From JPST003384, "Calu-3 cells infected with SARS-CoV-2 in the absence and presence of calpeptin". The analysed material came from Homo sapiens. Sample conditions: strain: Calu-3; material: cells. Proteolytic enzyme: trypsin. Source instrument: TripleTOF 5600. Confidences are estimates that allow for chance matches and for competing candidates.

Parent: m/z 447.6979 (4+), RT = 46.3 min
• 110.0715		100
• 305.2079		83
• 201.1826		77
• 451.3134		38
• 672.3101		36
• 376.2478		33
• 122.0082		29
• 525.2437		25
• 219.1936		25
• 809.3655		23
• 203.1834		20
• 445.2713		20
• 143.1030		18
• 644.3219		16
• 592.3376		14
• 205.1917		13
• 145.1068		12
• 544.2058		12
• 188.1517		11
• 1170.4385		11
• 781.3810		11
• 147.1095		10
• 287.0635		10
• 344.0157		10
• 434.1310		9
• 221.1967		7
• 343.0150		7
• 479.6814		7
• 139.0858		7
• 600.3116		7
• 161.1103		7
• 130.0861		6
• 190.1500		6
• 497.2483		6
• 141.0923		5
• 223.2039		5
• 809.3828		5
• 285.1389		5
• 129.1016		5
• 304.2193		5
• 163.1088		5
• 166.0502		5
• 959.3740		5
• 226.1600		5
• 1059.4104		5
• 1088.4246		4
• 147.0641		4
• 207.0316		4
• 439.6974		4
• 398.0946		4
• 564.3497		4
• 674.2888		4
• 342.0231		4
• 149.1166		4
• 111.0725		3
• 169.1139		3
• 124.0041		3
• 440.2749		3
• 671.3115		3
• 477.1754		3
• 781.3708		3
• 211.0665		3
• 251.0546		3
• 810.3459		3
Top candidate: [iTRAQ8plex]-AC[Methylthio]FHC[Methylthio]ETC[Methylthio]K[iTRAQ8plex], probability 0.99
PTMs: an iTRAQ 8-plex tag on the N-terminus, methylthio (MMTS) blocking on C2, methylthio (MMTS) blocking on C5, methylthio (MMTS) blocking on C8 and an iTRAQ 8-plex tag on K9
Formula: C59[13C]14H118N18[15N]2O19S6
Monoisotopic mass: 1786.7617 Da
Precursor error: +0.5 ppm
Backbone bonds with an ion: 8 of 8
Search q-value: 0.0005
Source protein: LIM and SH3 domain protein 1 (LASP1, Q14847)
Position in protein: 28-36
Species: Homo sapiens
Precursor neutral mass: 1786.762 Da
Order not shown by the fragments: none
Interpreted peaks:
110.0715	imm H
305.2079	intact tag
451.3134	y1
672.3101	b3
376.2478	b1
525.2437	b2
809.3655	b4
644.3219	a3
544.2058	b6^2
1170.4385	b7-H2O
434.1310	internal C[Methylthio]FH
479.6814	b5^2
600.3116	y2
497.2483	a2
226.1600	y1^2
781.3708	a4